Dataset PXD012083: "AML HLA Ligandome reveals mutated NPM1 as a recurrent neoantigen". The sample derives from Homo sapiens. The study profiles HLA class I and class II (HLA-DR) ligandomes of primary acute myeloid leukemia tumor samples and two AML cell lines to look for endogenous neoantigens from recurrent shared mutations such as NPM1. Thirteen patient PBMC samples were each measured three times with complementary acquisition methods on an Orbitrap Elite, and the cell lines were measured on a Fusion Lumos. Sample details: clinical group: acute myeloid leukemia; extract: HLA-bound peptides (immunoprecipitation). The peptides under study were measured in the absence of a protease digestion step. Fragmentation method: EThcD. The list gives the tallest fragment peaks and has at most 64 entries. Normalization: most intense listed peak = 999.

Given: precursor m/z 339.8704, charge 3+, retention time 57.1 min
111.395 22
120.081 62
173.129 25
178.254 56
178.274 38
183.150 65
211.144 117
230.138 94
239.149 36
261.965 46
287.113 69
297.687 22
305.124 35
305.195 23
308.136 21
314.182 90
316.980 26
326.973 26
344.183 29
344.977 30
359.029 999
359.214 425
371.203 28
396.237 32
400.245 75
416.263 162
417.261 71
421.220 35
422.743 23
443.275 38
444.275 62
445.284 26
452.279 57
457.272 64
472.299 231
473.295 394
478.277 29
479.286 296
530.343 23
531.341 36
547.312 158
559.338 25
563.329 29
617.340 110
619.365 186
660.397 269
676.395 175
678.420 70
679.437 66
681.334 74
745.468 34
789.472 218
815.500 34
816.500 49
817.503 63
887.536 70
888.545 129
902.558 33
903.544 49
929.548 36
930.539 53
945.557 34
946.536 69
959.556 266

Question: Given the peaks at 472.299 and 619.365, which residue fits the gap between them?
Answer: The two peaks differ by 147.066; this matches phenylalanine (F), residue mass 147.068.

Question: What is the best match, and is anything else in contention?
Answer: NARLFGIRA
Estimated confidence: very high
Alternative assignments: -

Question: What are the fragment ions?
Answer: 120.081 (immonium F); 230.138 (z2); 359.214 (c3); 400.245 (z4); 416.263 (y4); 417.261 (RLF internal); 444.275 (z8^2+); 452.279 (y8^2+); 472.299 (c4); 473.295 (c8^2+); 547.312 (z5); 563.329 (y5); 619.365 (c5); 660.397 (z6); 676.395 (c6); 789.472 (c7); 815.500 (y7-17); 816.500 (z7); 817.503 (z7+1); 887.536 (z8); 888.545 (z8+1); 903.544 (y8); 945.557 (c8)

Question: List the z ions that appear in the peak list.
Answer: z2, z4, z5, z6, z7 and z8.

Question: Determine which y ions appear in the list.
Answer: y4, y5 and y8.